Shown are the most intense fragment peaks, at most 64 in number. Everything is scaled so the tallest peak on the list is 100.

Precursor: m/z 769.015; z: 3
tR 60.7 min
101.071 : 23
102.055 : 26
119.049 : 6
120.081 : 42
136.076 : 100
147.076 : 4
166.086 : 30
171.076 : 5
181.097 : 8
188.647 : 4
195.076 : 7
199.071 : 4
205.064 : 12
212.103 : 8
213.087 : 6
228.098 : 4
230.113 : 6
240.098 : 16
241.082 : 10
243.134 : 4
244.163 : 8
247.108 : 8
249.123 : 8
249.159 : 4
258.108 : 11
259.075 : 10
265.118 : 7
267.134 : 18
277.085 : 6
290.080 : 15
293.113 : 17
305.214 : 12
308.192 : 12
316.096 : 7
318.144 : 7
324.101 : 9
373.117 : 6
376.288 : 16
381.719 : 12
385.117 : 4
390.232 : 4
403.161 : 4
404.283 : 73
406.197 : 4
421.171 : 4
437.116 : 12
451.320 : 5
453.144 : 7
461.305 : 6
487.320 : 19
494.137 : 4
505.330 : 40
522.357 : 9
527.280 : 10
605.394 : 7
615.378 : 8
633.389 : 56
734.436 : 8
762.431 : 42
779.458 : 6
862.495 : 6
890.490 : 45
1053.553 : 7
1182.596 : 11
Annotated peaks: 166.086 (y1 +F); 267.134 (y2 +T); 404.283 (b1 +(tmtpro)-V); 505.330 (b2 +T); 633.389 (b3 +Q); 762.431 (b4 +E); 890.490 (b5 +Q); 1053.553 (b6 +Y); 1182.596 (b7 +E); 249.123 (y2-H2O); 487.320 (b2-H2O); 615.378 (b3-H2O); 376.288 (a1); 605.394 (a3); 734.436 (a4); 862.495 (a5); 205.064 (int. M(ox)G); 212.103 (int. TQ-H2O); 230.113 (int. TQ); 240.098 (int. QE-H2O); 243.134 (int. EL); 258.108 (int. QE); 259.075 (int. EM(ox)-H2O); 265.118 (int. YE-CO); 277.085 (int. EM(ox)); 290.080 (int. C(cam)E); 293.113 (int. YE); 324.101 (int. YC(cam)); 403.161 (int. EQY-H2O); 406.197 (int. YEL); 421.171 (int. EQY); 437.116 (int. C(cam)EM(ox)); 453.144 (int. YC(cam)E); 494.137 (int. C(cam)EM(ox)G); 101.071 (Imm-Q); 102.055 (Imm-E); 120.081 (Imm-F); 136.076 (Imm-Y); 305.214 (whole tag)
Proposed sequence: (tmtpro)-VTQEQYELYC(cam)EM(ox)GSTF
Estimated confidence: 0.99
Other possibilities: none
Mods: a TMTpro tag on the N-terminus, carbamidomethylation on C10 and oxidation on M12
Share of listed intensity explained: 82%
Bonds covered: 9 of 15
Neutral mass: 2304.023 Da
Cleavage: one end was not made by the enzyme
Order taken from the database: L8-S14

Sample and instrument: Sample organism: Homo sapiens. HEK293 cells treated, heat-challenged (IMPRINTS-CETSA), soluble proteins digested, TMT16-labelled, pooled and fractionated offline; fractions analysed by LC-MS/MS on a Q Exactive. The peptides result from digestion with trypsin. Tandem mass spectra were obtained on Q Exactive by means of HCD fragmentation.